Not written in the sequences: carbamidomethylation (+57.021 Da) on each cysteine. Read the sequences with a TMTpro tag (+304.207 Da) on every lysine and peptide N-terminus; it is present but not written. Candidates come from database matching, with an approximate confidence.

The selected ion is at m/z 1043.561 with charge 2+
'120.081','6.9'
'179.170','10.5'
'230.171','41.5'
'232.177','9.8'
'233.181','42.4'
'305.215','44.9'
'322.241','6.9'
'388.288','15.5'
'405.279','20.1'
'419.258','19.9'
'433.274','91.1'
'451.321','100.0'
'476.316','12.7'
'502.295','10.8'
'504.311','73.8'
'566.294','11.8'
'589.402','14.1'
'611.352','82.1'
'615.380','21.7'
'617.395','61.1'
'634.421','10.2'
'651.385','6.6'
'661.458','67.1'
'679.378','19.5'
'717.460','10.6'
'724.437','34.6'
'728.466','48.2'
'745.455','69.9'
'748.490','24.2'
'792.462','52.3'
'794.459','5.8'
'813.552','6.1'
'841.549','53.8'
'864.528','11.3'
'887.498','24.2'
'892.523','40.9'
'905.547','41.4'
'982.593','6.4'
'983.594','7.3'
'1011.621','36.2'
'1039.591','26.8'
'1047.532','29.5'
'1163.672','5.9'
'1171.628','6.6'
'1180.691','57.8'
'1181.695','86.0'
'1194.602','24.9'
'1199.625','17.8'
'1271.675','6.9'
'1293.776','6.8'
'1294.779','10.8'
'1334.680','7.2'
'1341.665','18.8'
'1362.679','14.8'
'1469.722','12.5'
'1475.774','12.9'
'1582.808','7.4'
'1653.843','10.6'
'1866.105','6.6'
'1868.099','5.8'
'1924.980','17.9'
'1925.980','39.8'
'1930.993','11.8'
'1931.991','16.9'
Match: QALQFFCYICK (firm, 99%)
Cleavages seen: 10 of 10; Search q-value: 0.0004
Assignments: F immonium 120.081 | intact tag 305.215 | a1+ 405.279 | b1+ 433.274 | y1+ 451.321 | a2+ 476.316 | b2+ 504.311 | a3+ 589.402 | y2+ 611.352 | b3+ 617.395 | a4+ 717.460 | y3+ 724.437 | b4+ 745.455 | a5+ 864.528 | y4+ 887.498 | b5+ 892.523 | b6+ 1039.591 | y5+ 1047.532 | a7+ 1171.628 | y6+ 1194.602 | b7+ 1199.625 | y7+ 1341.665 | b8+ 1362.679 | y8+ 1469.722 | b9+ 1475.774 | y9+ 1582.808 | y10+ 1653.843

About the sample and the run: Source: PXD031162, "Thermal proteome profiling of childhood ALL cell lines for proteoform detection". Sampled organism(s): Homo sapiens. Conditions of this sample: material: cells; health: childhood B cell precursor acute lymphoblastic leukemia; extract: soluble protein after heat treatment; fraction: 56. Protease used: trypsin. The fragmentation method was HCD, and the measurements were made on Q Exactive HF.